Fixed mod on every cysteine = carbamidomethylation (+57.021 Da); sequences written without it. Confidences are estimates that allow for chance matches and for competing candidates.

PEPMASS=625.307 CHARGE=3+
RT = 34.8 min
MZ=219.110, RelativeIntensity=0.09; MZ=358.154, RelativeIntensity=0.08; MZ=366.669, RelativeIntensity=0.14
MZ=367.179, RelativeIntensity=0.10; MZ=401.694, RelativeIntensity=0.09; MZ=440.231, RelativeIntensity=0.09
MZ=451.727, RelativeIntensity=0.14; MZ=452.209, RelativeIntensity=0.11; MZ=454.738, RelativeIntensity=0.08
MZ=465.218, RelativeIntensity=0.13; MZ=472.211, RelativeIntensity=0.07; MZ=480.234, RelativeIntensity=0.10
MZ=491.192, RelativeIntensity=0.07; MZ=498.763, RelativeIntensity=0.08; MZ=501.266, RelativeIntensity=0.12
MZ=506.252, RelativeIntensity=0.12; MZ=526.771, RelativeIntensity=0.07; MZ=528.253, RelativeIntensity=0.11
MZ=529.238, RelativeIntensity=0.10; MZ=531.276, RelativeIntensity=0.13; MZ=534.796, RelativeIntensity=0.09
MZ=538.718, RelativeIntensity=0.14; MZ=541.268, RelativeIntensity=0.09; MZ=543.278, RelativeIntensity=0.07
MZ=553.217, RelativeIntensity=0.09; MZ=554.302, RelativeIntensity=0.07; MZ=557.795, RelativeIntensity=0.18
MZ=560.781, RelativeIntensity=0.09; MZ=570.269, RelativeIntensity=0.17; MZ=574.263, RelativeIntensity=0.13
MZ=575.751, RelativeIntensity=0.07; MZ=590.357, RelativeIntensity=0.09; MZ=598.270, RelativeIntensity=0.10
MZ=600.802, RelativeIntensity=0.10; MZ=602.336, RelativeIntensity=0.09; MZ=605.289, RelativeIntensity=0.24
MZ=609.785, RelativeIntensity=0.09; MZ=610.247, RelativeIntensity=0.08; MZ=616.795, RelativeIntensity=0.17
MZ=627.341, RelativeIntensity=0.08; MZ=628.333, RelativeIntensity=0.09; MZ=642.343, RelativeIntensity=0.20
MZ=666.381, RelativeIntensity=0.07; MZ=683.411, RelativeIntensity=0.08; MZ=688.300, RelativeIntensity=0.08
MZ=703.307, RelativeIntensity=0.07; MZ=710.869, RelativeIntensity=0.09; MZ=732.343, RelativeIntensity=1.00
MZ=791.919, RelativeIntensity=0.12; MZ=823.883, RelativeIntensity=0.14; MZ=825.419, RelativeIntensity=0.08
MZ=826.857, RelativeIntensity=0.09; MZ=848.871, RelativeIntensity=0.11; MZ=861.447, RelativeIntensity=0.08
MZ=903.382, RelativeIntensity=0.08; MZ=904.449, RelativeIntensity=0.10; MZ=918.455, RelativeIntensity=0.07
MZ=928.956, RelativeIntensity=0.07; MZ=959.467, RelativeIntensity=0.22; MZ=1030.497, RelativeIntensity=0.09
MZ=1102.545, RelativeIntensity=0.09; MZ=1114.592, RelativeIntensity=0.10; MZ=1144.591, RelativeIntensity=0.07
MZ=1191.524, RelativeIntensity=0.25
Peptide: VKGDELCLGGIGFTDHR 0.90
Monoisotopic mass: 1872.9152 Da; Matched intensity: 30%; Cleavages seen: 7 of 16; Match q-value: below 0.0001; Protein match: Alpha2 macroglobulin domain-containing extracellular protein (CCNA_03686, A0A0H3CDR9); Residues: 154-170; Taxon: Caulobacter vibrioides; Neutral mass: 1872.899 Da
Ion assignments: 401.694 (b7²⁺), 451.727 (y8²⁺), 480.234 (y9²⁺), 506.252 (b10-H2O²⁺), 528.253 (y4), 616.795 (y11²⁺), 642.343 (b6), 732.343 (y6), 823.883 (y15²⁺), 959.467 (y9)

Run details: Sample origin: Caulobacter vibrioides NA1000. The sample: strain: NA1000; medium: PYE. Protease: trypsin. These spectra were measured on timsTOF Pro.